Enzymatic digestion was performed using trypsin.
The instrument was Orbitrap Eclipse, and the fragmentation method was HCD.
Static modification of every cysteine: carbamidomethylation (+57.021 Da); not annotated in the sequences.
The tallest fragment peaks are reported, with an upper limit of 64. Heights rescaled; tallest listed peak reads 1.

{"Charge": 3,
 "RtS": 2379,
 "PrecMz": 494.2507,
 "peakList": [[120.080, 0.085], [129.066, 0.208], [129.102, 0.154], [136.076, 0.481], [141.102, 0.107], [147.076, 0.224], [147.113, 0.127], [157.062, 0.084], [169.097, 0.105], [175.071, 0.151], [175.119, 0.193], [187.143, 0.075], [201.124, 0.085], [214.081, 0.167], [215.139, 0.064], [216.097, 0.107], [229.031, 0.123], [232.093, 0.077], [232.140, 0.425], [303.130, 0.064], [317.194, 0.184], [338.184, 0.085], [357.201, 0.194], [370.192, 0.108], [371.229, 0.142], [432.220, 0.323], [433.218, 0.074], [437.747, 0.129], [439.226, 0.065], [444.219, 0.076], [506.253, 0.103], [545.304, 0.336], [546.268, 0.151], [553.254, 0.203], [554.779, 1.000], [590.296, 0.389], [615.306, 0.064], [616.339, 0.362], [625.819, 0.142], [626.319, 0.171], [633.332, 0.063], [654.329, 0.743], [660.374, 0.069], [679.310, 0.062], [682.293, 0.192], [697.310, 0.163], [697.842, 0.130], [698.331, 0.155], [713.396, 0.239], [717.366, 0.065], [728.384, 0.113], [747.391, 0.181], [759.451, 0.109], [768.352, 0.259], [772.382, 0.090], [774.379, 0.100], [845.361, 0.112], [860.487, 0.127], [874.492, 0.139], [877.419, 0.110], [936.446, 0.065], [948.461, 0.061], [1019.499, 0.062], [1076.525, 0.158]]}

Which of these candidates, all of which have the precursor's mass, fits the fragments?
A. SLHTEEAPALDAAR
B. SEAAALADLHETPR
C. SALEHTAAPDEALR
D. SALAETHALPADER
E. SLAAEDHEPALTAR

A (SLHTEEAPALDAAR). Matched fragment ions of the b and y series: 13 for A, 1 for B, 1 for C, 1 for D and 2 for E.

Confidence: secure, 99%
Fragment assignments: 175.119: y1 | 317.194: y3 | 432.220: y4 | 545.304: y5 | 616.339: y6 | 713.396: y7 | 357.201: y7++ | 201.124: b2 | 338.184: b3 | 439.226: b4 | 697.310: b6 | 768.352: b7 | 936.446: b9 | 679.310: b6-H2O